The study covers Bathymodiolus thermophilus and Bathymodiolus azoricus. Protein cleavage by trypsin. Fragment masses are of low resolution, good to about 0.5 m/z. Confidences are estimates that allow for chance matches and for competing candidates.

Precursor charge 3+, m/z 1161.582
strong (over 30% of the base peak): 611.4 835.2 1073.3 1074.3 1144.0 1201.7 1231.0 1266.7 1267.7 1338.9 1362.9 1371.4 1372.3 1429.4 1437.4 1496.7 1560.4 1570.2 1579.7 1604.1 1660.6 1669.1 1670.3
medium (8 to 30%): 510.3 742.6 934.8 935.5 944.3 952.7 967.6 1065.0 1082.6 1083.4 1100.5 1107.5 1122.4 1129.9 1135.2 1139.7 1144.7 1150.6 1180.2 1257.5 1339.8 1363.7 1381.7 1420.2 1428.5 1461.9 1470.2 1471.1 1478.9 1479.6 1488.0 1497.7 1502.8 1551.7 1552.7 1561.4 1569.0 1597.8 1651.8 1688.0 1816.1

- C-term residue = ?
  Lysine, symbol K.

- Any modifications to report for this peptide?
  No reportable modification.

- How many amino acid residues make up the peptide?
  33 residues.

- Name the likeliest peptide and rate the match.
  INVSLNTPIATTIYNAQATDGGNADENITYSIK
Confidence in the match: near certain

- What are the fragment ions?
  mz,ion
510.3,y4
611.4,y5
967.6,y8
1082.6,y9
1267.7,y11
1381.7,y13
1496.7,y14
1597.8,y15
835.2,y16^2+
1073.3,y20^2+
1129.9,y21^2+
1180.2,y22^2+
1231.0,y23^2+
1371.4,y26^2+
1478.9,y28^2+
742.6,b7
952.7,b9
1338.9,b13
1569.0,b30^2+
1669.1,b32^2+
934.8,y18^2+ or b18-H2O^2+
1339.8,b13 13C
1497.7,y14 13C

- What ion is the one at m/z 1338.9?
  That's b13 at m/z 1338.9, in other words the first 13 residues (INVSLNTPIATTI), charge 1+.

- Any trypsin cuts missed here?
  Missed sites: 0.

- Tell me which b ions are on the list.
  b7, b9, b13, b30 and b32.